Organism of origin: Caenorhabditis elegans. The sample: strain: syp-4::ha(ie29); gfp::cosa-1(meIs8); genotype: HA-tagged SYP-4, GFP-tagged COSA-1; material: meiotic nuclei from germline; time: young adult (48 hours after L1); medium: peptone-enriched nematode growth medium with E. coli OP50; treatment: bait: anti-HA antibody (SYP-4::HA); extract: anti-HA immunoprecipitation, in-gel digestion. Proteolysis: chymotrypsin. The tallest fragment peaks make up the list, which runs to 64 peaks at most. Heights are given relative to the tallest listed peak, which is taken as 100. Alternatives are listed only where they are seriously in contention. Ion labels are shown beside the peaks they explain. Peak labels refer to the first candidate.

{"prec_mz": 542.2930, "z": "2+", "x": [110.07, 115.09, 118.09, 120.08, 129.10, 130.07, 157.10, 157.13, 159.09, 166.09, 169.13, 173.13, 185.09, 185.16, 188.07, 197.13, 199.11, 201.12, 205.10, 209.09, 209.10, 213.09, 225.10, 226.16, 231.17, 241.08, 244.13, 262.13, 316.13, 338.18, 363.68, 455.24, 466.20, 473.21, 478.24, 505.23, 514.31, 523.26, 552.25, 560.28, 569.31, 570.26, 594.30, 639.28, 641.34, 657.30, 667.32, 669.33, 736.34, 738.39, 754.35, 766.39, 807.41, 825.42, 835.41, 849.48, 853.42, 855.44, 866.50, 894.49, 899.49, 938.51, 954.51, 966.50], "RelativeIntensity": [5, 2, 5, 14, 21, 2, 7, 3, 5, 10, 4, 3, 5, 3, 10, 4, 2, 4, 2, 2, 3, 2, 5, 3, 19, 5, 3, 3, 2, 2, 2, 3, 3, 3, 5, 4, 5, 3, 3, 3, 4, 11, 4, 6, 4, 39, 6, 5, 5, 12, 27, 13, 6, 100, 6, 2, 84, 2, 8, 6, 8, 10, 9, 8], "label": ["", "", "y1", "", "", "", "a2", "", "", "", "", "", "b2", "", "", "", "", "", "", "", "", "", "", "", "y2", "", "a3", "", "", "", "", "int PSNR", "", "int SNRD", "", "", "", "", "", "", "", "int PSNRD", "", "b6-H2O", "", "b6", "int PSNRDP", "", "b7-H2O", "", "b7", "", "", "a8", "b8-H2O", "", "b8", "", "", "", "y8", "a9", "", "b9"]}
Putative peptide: SPSNRDPVIV [high, 99%]
PTMs: none | Chemical formula: C46H78N14O16 | Monoisotopic mass: 1082.5720 Da | Mass error: -0.5 ppm | Matched intensity: 61% | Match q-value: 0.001 | Source protein: Small ribosomal subunit protein RACK1 (rack-1, Q21215) | Residues: 163-172 | Measured neutral mass: 1082.571 Da